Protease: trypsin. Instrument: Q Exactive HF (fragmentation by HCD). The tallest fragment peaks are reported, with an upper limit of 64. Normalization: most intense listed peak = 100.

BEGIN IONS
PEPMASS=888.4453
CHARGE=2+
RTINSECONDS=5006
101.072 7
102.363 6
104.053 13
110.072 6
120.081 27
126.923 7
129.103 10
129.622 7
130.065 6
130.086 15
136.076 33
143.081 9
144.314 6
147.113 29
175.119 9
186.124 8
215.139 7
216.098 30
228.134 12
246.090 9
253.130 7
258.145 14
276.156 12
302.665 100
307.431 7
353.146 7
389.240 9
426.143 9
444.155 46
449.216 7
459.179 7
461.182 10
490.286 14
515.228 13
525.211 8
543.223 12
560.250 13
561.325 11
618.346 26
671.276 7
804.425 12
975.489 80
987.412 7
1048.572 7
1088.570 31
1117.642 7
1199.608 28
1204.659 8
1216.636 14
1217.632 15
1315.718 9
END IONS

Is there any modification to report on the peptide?
Negative.

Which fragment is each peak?
147.113: y1 +K, 276.156: y2 +E, 389.240: y3 +L, 490.286: y4 +T, 561.325: y5 +A, 618.346: y6 +G, 804.425: y7 +W, 975.489: y9 +GN, 1088.570: y10 +L, 1216.636: y11 +Q, 216.098: b3 +AGS, 461.182: b5 +MN, 560.250: b6 +V, 129.103: y1-H2O, 130.086: y1-NH3, 258.145: y2-H2O, 1199.608: y11-NH3, 444.155: b5-NH3, 543.223: b6-NH3, 671.276: b7-NH3, 101.072: a2, 215.139: int TL, 228.134: int VQ, 246.090: int MN, 104.053: imm(M), 1217.632: y11 isotope

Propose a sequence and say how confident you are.
AGSMNVQLGNWGATLEK
Assignment confidence: 99%

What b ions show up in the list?
b3, b5 and b6.

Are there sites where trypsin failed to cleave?
None.

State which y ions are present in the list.
y1, y2, y3, y4, y5, y6, y7, y9, y10 and y11.

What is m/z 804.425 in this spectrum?
The ion at m/z 804.425 is y7, corresponding to the last 7 residues (WGATLEK), charge 1+.